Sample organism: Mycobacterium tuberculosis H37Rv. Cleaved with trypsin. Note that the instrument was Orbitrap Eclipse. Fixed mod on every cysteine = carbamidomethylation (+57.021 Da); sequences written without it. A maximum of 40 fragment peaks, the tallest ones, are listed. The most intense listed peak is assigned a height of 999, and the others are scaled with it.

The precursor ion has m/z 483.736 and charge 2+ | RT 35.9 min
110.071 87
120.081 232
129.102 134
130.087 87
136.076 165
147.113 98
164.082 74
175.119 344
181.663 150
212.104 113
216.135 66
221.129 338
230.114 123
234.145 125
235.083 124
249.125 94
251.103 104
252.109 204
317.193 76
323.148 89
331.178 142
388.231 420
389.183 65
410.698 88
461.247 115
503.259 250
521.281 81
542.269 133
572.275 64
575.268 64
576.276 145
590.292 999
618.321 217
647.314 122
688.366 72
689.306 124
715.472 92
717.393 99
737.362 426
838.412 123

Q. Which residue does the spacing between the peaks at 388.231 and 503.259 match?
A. The gap equals 115.028 and corresponds to aspartate (D), which has a residue mass of 115.027.

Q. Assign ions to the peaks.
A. y1 +R at 175.119, y3 +AA at 317.193, y4 +A at 388.231, y5 +D at 503.259, y6 +S at 590.292, y7 +F at 737.362, y8 +T at 838.412, b3 +GAT at 230.114, y6-18 at 572.275, y8-18^2 at 410.698, b3-18 at 212.104, int(TF-28) at 221.129, int(TF) at 249.125, imm F at 120.081

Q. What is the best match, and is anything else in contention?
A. {"GATFSDAAAR": 0.99}

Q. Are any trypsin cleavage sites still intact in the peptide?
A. Missed sites: 0.